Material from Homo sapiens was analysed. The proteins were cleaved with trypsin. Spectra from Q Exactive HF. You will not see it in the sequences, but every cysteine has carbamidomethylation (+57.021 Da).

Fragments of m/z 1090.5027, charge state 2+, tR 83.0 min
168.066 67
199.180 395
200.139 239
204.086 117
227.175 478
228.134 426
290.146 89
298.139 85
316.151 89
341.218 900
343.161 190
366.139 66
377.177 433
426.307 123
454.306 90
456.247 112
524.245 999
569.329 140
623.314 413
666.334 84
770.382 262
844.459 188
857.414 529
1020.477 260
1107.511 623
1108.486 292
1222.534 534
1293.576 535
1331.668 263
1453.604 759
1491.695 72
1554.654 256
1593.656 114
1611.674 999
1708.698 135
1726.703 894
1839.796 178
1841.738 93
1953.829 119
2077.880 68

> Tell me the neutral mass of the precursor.
2178.991 Da, i.e. (m/z − 1.00728) × 2.

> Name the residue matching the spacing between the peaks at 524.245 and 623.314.
Here the gap is 99.069, a match for valine (V) with its residue mass of 99.068.

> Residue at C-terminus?
D, that is, aspartate.

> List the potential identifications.
LLNLDGTCADSYSFVFSRD 0.99

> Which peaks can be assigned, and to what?
1611.674	y14
524.245	y4
341.218	b3
1726.703	y15
1453.604	y12
1107.511	y9
1293.576	y11
1222.534	y10
857.414	y7
227.175	b2
377.177	y3
228.134	internal LN
623.314	y5
199.180	a2
770.382	y6
1020.477	y8
1554.654	y13
200.139	internal LN-CO
343.161	internal NLD
1839.796	y16
569.329	b5
1708.698	y15-H2O
426.307	a4
1953.829	y17
1593.656	y14-H2O
456.247	internal LNLD
454.306	b4
290.146	y2